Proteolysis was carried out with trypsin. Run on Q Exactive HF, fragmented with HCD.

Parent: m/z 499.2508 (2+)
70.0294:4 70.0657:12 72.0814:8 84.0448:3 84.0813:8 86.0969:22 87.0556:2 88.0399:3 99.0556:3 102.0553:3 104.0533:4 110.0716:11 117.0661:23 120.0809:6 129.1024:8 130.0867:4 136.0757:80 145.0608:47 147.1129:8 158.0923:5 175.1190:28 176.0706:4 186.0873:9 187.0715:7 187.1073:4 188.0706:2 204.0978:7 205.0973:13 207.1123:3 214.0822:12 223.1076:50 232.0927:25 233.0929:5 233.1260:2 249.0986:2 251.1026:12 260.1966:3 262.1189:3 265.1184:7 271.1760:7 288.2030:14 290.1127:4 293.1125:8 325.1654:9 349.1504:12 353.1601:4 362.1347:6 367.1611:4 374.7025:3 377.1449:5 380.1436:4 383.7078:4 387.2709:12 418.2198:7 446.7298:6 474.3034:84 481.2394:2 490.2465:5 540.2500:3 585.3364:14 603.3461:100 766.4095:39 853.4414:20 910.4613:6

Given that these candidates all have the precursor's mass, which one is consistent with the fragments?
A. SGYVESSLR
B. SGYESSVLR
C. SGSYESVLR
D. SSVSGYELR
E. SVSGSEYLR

Candidate C: SGSYESVLR. Counting the matched b and y ions gives 5 for A, 7 for B, 11 for C, 3 for D and 4 for E.

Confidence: 99%
Annotated peaks:
72.0814 → imm. V
84.0448 → imm. E-H2O
86.0969 → imm. L/I
102.0553 → imm. E
117.0661 → a2+
136.0757 → imm. Y
145.0608 → b2+
158.0923 → y1-NH3+
175.1190 → y1+
187.1073 → internal-SV
204.0978 → a3+
214.0822 → b3-H2O+
223.1076 → internal-SY-CO
232.0927 → b3+
233.0929 → internal-SY-H2O
251.1026 → internal-SY
265.1184 → internal-YE-CO
271.1760 → y2-NH3+
288.2030 → y2+
293.1125 → internal-YE
362.1347 → internal-SYE-H2O
374.7025 → y6-H2O++
377.1449 → b4-H2O+
380.1436 → internal-SYE
383.7078 → y6++
387.2709 → y3+
418.2198 → y7-H2O++
446.7298 → y8-H2O++
474.3034 → y4+
490.2465 → precursor-H2O++
585.3364 → y5-H2O+
603.3461 → y5+
766.4095 → y6+
853.4414 → y7+
910.4613 → y8+